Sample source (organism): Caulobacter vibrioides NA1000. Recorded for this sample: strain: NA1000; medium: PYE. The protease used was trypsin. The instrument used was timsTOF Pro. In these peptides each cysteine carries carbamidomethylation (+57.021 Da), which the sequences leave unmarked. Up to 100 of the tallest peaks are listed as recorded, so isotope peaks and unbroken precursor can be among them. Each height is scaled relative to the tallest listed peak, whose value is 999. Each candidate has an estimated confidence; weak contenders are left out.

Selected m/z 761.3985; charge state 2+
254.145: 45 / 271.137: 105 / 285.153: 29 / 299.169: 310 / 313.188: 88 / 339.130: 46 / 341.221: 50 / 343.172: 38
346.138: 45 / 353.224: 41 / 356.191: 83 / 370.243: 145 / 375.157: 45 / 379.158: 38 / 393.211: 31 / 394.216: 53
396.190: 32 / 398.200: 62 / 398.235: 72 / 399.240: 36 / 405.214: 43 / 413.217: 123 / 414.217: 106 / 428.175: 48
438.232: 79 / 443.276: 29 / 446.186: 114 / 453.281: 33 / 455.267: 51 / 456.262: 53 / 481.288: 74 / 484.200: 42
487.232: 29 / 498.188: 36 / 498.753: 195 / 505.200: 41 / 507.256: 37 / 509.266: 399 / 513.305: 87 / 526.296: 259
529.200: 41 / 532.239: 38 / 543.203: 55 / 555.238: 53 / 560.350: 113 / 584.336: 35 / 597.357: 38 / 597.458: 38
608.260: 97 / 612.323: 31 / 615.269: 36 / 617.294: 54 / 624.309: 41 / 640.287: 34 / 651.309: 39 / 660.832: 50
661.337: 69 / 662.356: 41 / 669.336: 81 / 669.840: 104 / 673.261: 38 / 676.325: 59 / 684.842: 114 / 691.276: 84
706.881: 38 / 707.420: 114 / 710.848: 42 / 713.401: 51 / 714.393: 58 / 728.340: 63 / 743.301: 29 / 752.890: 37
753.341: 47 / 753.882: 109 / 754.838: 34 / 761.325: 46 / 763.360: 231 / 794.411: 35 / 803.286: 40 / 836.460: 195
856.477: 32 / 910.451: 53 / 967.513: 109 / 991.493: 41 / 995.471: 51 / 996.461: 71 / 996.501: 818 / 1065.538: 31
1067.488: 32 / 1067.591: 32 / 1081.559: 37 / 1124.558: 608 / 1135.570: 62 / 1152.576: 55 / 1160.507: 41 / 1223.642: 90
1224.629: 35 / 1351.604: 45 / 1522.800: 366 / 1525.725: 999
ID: LANVGAPDAEAAPTPK
Assignment confidence: likely
Runners-up: none close
Fragment assignments: 513.305 (y5); 584.336 (y6); 996.501 (y10); 498.753 (y10^2+); 1124.558 (y12); 1223.642 (y13); 612.323 (y13^2+); 669.336 (y14^2+); 299.169 (b3); 398.235 (b4); 455.267 (b5); 526.296 (b6); 660.832 (y14-NH3^2+); 438.232 (b5-NH3); 509.266 (b6-NH3); 991.493 (b11-H2O); 370.243 (a4); 752.890 (precursor-NH3^2+); 484.200 (PDAEA internal); 555.238 (PDAEAA internal); 399.240 (b4 iso1); 661.337 (y14-NH3^2+ iso1); 669.840 (y14^2+ iso1)